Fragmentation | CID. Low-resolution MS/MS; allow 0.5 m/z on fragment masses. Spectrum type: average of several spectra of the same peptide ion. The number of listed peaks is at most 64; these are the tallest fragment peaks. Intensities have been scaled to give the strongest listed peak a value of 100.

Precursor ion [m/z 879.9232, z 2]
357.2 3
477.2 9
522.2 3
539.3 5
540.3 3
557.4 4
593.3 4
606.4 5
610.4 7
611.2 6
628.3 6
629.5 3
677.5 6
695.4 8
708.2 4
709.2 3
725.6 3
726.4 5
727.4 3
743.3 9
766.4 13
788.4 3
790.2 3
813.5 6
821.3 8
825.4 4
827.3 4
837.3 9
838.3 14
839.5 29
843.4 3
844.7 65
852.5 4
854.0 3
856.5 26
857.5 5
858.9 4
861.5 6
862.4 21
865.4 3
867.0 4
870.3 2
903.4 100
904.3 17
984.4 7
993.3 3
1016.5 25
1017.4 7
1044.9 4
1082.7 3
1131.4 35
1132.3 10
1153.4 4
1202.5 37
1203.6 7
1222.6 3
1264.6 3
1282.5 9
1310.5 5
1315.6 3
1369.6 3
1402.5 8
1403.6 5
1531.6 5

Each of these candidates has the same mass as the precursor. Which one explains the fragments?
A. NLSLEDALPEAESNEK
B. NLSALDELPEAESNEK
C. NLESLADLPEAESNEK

Best fit: C
Matched fragment ions of the b and y series: 15 for A, 13 for B and 20 for C.

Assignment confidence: 0.99
Interpreted peaks: b3 (357.2) | y4 (477.2) | b5-18 (539.3) | y5 (606.4) | b6-18 (610.4) | b6 (628.3) | b7-17 (726.4) | b7 (743.3) | y14(2+) (766.4) | y7-18 (788.4) | b8-18 (838.3) | b8-17 (839.5) | b8 (856.5) | b8 13C (857.5) | y8 (903.4) | y8 13C (904.3) | y9 (1016.5) | y9 13C (1017.4) | y10 (1131.4) | y10 13C (1132.3) | b11 (1153.4) | y11 (1202.5) | y11 13C (1203.6) | b12-18 (1264.6) | b12 (1282.5) | y12 (1315.6) | b13 (1369.6) | y13 (1402.5) | y13 13C (1403.6) | y14 (1531.6)